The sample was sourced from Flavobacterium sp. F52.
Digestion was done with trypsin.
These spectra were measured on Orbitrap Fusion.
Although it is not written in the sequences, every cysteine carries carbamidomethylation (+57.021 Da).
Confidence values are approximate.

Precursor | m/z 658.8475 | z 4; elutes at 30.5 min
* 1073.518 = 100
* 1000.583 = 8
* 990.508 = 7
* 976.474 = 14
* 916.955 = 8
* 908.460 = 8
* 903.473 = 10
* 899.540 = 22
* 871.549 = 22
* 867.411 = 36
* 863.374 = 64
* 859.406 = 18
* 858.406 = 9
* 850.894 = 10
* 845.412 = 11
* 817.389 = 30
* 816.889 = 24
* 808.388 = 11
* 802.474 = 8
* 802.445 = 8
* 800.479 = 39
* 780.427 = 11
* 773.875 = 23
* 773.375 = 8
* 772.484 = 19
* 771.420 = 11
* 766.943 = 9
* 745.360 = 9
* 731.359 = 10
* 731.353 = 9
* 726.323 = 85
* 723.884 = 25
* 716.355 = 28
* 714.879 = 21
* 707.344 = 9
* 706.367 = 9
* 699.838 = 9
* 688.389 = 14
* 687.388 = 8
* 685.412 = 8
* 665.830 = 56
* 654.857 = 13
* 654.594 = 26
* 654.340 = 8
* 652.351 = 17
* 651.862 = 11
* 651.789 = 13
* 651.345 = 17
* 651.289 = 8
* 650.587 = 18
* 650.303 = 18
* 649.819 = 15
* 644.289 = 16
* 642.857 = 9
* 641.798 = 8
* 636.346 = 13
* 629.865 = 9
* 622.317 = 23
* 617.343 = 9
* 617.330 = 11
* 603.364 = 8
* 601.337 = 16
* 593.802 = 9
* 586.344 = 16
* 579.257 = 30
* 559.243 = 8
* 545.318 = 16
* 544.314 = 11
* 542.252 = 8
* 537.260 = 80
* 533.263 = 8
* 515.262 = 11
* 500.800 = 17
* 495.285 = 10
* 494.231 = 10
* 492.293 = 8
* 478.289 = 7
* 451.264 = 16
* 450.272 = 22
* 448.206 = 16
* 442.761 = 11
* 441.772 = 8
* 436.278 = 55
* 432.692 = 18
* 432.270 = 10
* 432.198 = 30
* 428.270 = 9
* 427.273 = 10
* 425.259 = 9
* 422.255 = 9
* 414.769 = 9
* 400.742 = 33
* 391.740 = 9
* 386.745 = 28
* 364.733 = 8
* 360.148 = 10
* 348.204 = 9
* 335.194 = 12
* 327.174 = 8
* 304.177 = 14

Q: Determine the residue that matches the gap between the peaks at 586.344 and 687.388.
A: Between the peaks lies a gap of 101.044, matching threonine (T), for which the residue mass is 101.048.

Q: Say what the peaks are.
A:
y9	1073.518
y6	726.323
y9^2	537.260
y7	863.374
y12^2	665.830
b7	800.479
y16^2	867.411
b7^2	400.742
y5	579.257
y7^2	432.198
y15^2 13C	817.389
y13^2	716.355
precursor-NH3^4	654.594
b14^2	723.884
y15^2	816.889
y11^2	622.317
a8	871.549
b8	899.540
b8^2	450.272
b14-H2O^2	714.879
a7	772.484
b9^2	500.800
b11^2	601.337
y4	448.206
b5	586.344
b2	304.177
y8	976.474
b18^3	636.346
b6-H2O^2	335.194
b15-H2O^2	771.420
b12^2	651.862
b10^2	544.314
b15^2	780.427
y15-NH3^2	808.388
b3	432.270
internal NTSG	360.148
y13-H2O^2	707.344
y10^2	593.802
internal PIH	348.204
y16-H2O^2	858.406
b7-H2O^2	391.740
b12-H2O^2	642.857
y17^2	916.955
b9-NH3^2	492.293
y14^2	773.375
b9	1000.583
precursor-H2O^4	654.340
b8-NH3^2	441.772
b6	687.388

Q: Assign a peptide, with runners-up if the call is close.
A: {"FRKPGTLVTSNTSGIPIHFMSEGR": 0.99}

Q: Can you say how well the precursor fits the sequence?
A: Computed m/z 658.8471, giving +0.7 ppm error.

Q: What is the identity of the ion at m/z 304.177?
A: m/z: 304.177 | Ion: b2 | Description: the first 2 residues (FR), charge 1+

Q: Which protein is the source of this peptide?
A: 3-hydroxyacyl-CoA dehydrogenase (NU08_0372, A0A444W4Y8, Flavobacterium anhuiense), residues 125 to 148; number of other genes with the same peptide: 2.